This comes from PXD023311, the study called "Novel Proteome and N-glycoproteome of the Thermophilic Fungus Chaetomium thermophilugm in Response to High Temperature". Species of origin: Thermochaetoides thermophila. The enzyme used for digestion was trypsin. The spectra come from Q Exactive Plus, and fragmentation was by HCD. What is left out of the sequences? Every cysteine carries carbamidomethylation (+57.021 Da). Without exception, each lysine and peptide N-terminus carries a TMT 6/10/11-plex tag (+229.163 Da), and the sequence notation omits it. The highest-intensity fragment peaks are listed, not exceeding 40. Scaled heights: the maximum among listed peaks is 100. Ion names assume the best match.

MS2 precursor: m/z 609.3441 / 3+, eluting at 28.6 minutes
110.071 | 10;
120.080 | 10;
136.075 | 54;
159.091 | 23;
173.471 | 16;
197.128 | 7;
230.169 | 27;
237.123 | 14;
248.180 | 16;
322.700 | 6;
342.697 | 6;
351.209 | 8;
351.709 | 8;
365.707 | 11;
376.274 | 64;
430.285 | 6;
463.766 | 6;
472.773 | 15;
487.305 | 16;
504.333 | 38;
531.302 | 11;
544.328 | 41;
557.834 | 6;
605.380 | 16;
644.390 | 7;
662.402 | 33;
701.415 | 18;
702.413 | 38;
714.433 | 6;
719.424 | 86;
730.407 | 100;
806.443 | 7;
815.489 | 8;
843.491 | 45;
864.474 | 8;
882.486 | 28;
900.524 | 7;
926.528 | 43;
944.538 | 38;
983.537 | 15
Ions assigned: 730.41 -> b5; 719.42 -> y5; 376.27 -> y1; 136.08 -> imm(Y); 843.49 -> b6; 926.53 -> b7-H2O; 544.33 -> b4; 504.33 -> y2; 944.54 -> b7; 702.41 -> a5; 662.40 -> y4; 882.49 -> y6; 230.17 -> whole tag; 159.09 -> imm(W); 701.42 -> y5-H2O; 487.31 -> b3; 605.38 -> y3; 983.54 -> y7; 864.47 -> y6-H2O; 351.21 -> y5-H2O 2+; 644.39 -> y4-H2O; 322.70 -> y4-H2O 2+; 430.29 -> b2
Best match: SLGGWLTYGGTQK
Confidence: near certain, 99%
Competing matches: nothing close
Modified residues: only the fixed ones
Formula: C78[13C]8H134N18[15N]2O23
Theoretical neutral mass: 1825.0140 Da
Intensity explained: 82%
Bond coverage: 11 of 12
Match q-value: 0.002
Protein match: NADP-dependent oxidoreductase domain-containing protein (CTHT_0073980, G0SI00)
Residues: 32-44
Taxon: Chaetomium thermophilum
Observed mass: 1825.010 Da